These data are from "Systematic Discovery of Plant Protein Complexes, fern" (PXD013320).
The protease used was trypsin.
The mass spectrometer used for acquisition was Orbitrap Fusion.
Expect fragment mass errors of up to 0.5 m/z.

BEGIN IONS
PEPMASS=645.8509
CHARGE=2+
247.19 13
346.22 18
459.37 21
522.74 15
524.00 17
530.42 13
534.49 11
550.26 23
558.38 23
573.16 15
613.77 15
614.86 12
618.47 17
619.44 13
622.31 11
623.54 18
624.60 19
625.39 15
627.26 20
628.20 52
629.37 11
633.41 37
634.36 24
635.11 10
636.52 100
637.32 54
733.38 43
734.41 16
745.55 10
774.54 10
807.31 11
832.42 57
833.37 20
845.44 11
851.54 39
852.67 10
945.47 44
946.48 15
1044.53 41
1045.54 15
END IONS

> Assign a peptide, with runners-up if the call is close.
VFVLVDDENLK
Conf.: firm, 99%

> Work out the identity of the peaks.
247.19 b2; 346.22 b3; 459.37 b4; 522.74 y9^2+; 530.42 a5; 558.38 b5; 636.52 parent-18^2+; 733.38 y6; 734.41 y6 isotope; 832.42 y7; 833.37 y7 isotope; 945.47 y8; 946.48 y8 isotope; 1044.53 y9; 1045.54 y9 isotope

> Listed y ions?
y6, y7, y8 and y9.